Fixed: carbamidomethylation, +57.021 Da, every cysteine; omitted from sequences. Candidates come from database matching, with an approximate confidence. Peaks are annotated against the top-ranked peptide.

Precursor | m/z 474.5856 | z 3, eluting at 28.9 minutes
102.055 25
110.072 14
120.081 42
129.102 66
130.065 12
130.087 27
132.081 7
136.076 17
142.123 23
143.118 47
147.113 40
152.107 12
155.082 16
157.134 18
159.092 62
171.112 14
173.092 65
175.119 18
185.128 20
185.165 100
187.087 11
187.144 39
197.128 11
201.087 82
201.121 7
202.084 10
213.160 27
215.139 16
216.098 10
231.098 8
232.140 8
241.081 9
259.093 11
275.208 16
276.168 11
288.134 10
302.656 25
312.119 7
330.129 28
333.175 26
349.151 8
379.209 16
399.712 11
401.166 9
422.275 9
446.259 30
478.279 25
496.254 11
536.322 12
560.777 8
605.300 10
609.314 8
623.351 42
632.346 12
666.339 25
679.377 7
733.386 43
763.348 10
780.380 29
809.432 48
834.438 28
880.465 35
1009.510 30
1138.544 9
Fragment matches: y1 +K 147.113, y2 +K 275.208, y3 +F 422.275, y4 +N 536.322, y5 +S 623.351, y6 +W 809.432, y7 +A 880.465, y8 +E 1009.510, y9 +E 1138.544, y10++ +A 605.300, b2 +VL 213.160, y1-H2O 129.102, y1-NH3 130.087, y8-H2O++ 496.254, y9-H2O++ 560.777, a2 185.165, internal AEE-H2O 312.119, internal AEE 330.129, internal SNF 349.151, internal AEEA 401.166, immonium E 102.055, immonium F 120.081, immonium W 159.092
Candidate: VLAEEAWSNFKK
Probability: 0.99
Alternative assignments: none
Modifications: none
Theoretical neutral mass: 1420.7351 Da
Backbone bonds with an ion: 10 of 11
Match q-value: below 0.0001
Protein match: Ubiquitin carboxyl-terminal hydrolase (EmuJ_000837800, A0A068YBX3)
Neutral mass: 1420.735 Da
Order not fixed by the main ion series: V1-L2
Another precursor seems to contribute: LTTWLGEK, 2+, precursor 474.26. Ions: b2 215.139, y3 333.175, y4 446.259, y6 733.386, y7 834.438

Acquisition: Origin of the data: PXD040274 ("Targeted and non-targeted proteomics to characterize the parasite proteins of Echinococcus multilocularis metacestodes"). Sampled organism(s): Echinococcus multilocularis. The study characterises the proteome of in vitro grown Echinococcus multilocularis metacestodes, comparing vesicle tissue, vesicle fluid and conditioned culture medium, plus vesicle fluid from infected mice, and uses targeted proteomics to follow uptake of HA-tagged antigen B subunits. The sample: material: metacestode vesicle tissue; method: nanoLC C18, Q Exactive, data-dependent label-free. Digestion protease: trypsin. The spectra were recorded with HCD fragmentation.